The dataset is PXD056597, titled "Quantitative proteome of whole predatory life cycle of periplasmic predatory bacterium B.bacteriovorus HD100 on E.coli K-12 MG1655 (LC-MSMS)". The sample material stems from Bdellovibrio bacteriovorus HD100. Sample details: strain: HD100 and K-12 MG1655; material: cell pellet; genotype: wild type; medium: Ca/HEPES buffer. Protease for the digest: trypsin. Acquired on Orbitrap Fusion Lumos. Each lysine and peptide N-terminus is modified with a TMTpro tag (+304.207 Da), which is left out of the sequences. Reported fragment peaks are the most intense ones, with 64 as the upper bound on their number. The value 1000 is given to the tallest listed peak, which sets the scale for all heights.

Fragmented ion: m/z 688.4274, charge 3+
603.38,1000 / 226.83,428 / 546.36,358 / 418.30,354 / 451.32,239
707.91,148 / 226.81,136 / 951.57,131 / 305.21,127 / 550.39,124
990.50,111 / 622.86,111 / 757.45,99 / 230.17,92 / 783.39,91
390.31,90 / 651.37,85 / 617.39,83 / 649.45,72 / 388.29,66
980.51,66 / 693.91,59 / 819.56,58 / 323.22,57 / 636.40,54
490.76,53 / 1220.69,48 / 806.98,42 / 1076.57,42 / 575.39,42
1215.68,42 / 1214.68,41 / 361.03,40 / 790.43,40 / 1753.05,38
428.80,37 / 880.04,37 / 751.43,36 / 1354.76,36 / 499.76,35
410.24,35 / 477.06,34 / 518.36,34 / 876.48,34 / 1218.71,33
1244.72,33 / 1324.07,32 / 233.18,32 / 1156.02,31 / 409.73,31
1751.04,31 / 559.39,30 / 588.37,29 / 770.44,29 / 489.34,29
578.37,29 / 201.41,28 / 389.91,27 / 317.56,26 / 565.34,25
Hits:
1) KFSGTDGLVVK: 99%
Molecular formula: C76[13C]21H162N16[15N]6O25 | Theoretical neutral mass: 2062.2608 Da | Mass error: -0.2 ppm | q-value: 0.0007 | Source protein: Uncharacterized protein (Bd3026, Q6MIW9) | Observed mass: 2062.260 Da
Ions assigned:
603.38,1000 ? / 226.83,428 ? / 546.36,358 ? / 418.30,354 ? / 451.32,239 y1
707.91,148 b8^2 / 226.81,136 ? / 951.57,131 ? / 305.21,127 cleaved tag / 550.39,124 y2
990.50,111 ? / 622.86,111 b6^2 / 757.45,99 b9^2 / 230.17,92 ? / 783.39,91 ?
390.31,90 ? / 651.37,85 b7^2 / 617.39,83 ? / 649.45,72 y3 / 388.29,66 ?
980.51,66 ? / 693.91,59 ? / 819.56,58 y5 / 323.22,57 ? / 636.40,54 ?
490.76,53 ? / 1220.69,48 ? / 806.98,42 b10^2 / 1076.57,42 ? / 575.39,42 ?
1215.68,42 ? / 1214.68,41 ? / 361.03,40 ? / 790.43,40 ? / 1753.05,38 ?
428.80,37 ? / 880.04,37 ? / 751.43,36 ? / 1354.76,36 ? / 499.76,35 ?
410.24,35 ? / 477.06,34 ? / 518.36,34 ? / 876.48,34 ? / 1218.71,33 ?
1244.72,33 b6 / 1324.07,32 ? / 233.18,32 ? / 1156.02,31 ? / 409.73,31 ?
1751.04,31 ? / 559.39,30 ? / 588.37,29 ? / 770.44,29 ? / 489.34,29 ?
578.37,29 ? / 201.41,28 ? / 389.91,27 ? / 317.56,26 ? / 565.34,25 b5^2